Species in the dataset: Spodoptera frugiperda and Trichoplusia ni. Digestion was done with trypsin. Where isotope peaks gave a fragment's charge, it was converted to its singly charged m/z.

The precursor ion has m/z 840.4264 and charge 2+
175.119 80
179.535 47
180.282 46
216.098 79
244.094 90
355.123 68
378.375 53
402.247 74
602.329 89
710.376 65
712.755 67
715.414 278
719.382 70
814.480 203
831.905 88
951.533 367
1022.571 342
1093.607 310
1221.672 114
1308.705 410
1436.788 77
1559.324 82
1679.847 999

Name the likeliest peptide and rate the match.
#1 NEQSGAAAHVLAENIR (0.99)

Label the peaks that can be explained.
175.12 -> y1 | 216.10 -> a2 | 244.09 -> b2 | 355.12 -> b3-NH3 | 402.25 -> y3 | 602.33 -> y5 | 710.38 -> y14-NH3²⁺ | 715.41 -> y6 | 814.48 -> y7 | 831.91 -> prec-NH3²⁺ | 951.53 -> y8 | 1022.57 -> y9 | 1093.61 -> y10 | 1221.67 -> y12 | 1308.71 -> y13 | 1436.79 -> y14 | 1679.85 -> prec

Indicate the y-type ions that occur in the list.
y1, y3, y5, y6, y7, y8, y9, y10, y12, y13 and y14.

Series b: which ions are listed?
b2.

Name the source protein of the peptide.
DNA-directed RNA polymerase subunit (LOC118270285, A0A2H1W8D6, Spodoptera frugiperda), residues 283 to 298 (other genes whose proteins hold it: 1).